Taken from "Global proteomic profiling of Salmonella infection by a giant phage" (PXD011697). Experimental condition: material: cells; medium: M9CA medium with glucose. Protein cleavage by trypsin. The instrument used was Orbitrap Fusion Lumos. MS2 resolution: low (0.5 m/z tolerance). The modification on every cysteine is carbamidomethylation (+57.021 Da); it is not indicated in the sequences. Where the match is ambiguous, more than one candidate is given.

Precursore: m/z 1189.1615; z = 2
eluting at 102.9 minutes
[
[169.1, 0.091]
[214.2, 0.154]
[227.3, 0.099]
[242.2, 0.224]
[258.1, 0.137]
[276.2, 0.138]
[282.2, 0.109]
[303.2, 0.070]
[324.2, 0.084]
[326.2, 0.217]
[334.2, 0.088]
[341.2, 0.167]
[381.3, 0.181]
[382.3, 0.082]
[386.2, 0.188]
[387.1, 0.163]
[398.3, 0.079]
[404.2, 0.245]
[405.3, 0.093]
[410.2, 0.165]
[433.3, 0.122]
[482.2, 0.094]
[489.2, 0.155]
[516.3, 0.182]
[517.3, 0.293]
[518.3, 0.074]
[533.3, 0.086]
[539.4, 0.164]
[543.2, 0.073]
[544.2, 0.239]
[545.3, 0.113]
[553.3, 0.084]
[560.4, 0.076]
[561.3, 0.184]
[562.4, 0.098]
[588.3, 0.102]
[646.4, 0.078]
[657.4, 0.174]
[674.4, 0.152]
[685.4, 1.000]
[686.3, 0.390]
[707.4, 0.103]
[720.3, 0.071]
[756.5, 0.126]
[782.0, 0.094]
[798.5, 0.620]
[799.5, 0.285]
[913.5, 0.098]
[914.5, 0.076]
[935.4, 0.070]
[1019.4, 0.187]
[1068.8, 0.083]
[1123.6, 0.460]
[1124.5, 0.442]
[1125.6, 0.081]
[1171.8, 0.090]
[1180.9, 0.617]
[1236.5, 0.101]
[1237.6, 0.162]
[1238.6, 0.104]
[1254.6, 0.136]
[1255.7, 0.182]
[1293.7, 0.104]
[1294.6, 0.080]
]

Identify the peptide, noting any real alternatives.
QLVGYLVSHSGLPLDLPALQEK [0.99]

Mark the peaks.
214.2	a2
242.2	b2
258.1	y2-H2O
276.2	y2
324.2	b3-NH3
341.2	b3
386.2	y3-H2O
398.3	b4
404.2	y3
405.3	y3 isotope
517.3	y4
518.3	y4 isotope
533.3	a5
543.2	b5-H2O
544.2	b5-NH3
545.3	b5-NH3 isotope
561.3	b5
588.3	y5
646.4	a6
657.4	b6-NH3
674.4	b6
685.4	y6
686.3	y6 isotope
756.5	b7-NH3
798.5	y7
799.5	y7 isotope
913.5	y8
1068.8	y20²⁺
1123.6	y10
1237.6	b12-NH3
1238.6	b12-NH3 isotope
1254.6	b12
1293.7	y12
1294.6	y12 isotope

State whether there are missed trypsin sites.
No, none.